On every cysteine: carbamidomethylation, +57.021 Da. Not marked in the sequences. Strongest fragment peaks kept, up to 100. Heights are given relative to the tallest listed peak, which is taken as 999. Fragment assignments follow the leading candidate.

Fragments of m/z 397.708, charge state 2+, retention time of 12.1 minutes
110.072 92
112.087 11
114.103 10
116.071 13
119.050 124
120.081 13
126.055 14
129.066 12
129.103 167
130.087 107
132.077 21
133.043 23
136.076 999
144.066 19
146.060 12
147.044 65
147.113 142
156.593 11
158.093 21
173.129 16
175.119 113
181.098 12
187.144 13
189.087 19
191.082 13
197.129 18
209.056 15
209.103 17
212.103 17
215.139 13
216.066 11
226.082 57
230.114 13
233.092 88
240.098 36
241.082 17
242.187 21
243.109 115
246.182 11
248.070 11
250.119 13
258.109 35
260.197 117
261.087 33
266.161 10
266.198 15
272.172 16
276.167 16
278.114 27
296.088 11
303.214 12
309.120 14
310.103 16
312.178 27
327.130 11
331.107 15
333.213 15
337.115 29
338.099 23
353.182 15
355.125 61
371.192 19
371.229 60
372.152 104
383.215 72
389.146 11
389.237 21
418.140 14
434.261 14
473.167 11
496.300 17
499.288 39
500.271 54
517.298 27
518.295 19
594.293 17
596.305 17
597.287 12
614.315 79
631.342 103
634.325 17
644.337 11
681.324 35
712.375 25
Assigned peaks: 147.113 [y1]; 246.182 [y2]; 333.213 [y3]; 434.261 [y4]; 594.293 [y5]; 681.324 [y6]; 129.103 [y1-H2O]; 130.087 [y1-NH3]; 173.129 [a2]; 133.043 [imm(C(cam))]
Candidates:
- LSCTSVK (prob. 90%)
Molecular formula: C32H59N9O12S
Calculated mass: 793.4004 Da
Bonds covered: 6 of 6
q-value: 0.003
Neutral mass: 793.401 Da
Stretches of unproven order: none

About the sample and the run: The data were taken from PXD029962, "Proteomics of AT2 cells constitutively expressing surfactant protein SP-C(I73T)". Organism of origin: Mus musculus. Sample details: strain: C57BL/6J; material: isolated lung alveolar type 2 cells; genotype: wild type (WT/CreERT). Protein digestion was performed with trypsin. For these measurements the instrument was Q Exactive HF and fragmentation was done by HCD.